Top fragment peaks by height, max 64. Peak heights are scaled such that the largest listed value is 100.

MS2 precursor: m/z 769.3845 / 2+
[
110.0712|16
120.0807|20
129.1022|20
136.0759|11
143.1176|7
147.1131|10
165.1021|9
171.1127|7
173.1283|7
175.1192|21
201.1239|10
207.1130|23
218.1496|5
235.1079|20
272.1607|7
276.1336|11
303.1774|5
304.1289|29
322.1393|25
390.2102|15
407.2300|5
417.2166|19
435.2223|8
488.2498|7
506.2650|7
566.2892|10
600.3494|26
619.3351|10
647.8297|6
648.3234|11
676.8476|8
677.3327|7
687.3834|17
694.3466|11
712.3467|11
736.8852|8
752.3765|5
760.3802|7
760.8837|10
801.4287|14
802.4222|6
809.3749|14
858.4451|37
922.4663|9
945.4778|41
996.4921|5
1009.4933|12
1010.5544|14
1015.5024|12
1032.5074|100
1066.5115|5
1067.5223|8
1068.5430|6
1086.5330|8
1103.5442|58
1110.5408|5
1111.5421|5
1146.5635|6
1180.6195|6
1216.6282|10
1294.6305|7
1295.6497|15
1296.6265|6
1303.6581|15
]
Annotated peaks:
- y_10, 1032.5074
- y_11, 1103.5442
- y_9, 945.4778
- y_8, 858.4451
- b_3-H2O, 304.1289
- y_5, 600.3494
- b_3, 322.1393
- a_2, 207.1130
- y_1, 175.1192
- Imm-F, 120.0807
- b_2, 235.1079
- b_4-H2O, 417.2166
- y_6, 687.3834
- y_13, 1303.6581
- y_3, 390.2102
- y_7, 801.4287
- parent-H2O(2+) isotope, 760.8837
- y_12, 1216.6282
- internal SL, 201.1239
- b_4, 435.2223
- b_5-H2O, 488.2498
- internal SLA, 272.1607
- internal SL-CO, 173.1283
- b_5, 506.2650
- parent-H2O(2+), 760.3802
- a_4, 407.2300
- y_2, 303.1774
Peptide candidates:
* SFSLASSGNSPISQR (confidence 99%)
Modifications: none; Chemical formula: C64H104N20O24; Monoisotopic mass: 1536.7532 Da; Precursor mass error: +0.8 ppm; Explained intensity: 63%; Bond coverage: 12 of 14; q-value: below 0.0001; Source protein: Oxysterol-binding protein-related protein 11 (Osbpl11, Q8CI95); Location: 177-191; Neutral mass: 1536.754 Da; Residues whose order the peaks leave open: S1-F2, P11-I12

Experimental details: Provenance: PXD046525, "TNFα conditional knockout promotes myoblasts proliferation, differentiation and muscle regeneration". Sample source (organism): Mus musculus. Protease for the digest: trypsin. The fragmentation method was HCD, and the measurements were made on Orbitrap Exploris 480.